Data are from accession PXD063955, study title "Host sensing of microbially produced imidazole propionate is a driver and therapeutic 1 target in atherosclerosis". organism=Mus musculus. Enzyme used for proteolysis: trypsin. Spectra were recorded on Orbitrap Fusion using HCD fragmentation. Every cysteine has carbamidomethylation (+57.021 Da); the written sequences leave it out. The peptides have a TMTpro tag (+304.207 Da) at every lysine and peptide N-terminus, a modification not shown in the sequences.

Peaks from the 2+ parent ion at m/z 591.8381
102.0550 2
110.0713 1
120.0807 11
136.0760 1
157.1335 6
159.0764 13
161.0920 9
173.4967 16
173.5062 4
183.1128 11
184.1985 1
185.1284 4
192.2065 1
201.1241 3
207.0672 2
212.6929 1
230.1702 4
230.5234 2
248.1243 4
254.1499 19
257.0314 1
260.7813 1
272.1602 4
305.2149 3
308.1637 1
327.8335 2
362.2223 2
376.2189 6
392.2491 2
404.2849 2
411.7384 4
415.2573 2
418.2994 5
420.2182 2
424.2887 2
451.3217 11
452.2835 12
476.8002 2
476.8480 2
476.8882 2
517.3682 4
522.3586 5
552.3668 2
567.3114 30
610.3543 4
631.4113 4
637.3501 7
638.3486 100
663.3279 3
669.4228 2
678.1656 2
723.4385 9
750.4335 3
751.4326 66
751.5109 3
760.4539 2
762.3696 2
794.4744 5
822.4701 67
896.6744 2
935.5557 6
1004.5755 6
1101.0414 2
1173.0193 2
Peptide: FN(deam)AIALSAA, probability 0.99
Matched intensity: 76%; Backbone bonds with an ion: 7 of 8; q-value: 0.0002; Observed mass: 1181.662 Da; Order not shown by the fragments: none
Peak assignments:
- y(2)+, 161.0920
- y(3)+, 248.1243
- b(1)+, 452.2835
- b(2)+, 567.3114
- b(3)+, 638.3486
- b(4)+, 751.4326
- b(5)+, 822.4701
- b(6)+, 935.5557
- b(7)-H2O+, 1004.5755
- a(1)+, 424.2887
- a(3)+, 610.3543
- a(4)+, 723.4385
- a(5)+, 794.4744
- int AI-CO, 157.1335
- int SA, 159.0764
- int LS-H2O, 183.1128
- int AI, 185.1284
- int LS, 201.1241
- int ALS-H2O, 254.1499
- int ALS, 272.1602
- F immonium, 120.0807
- whole tag, 305.2149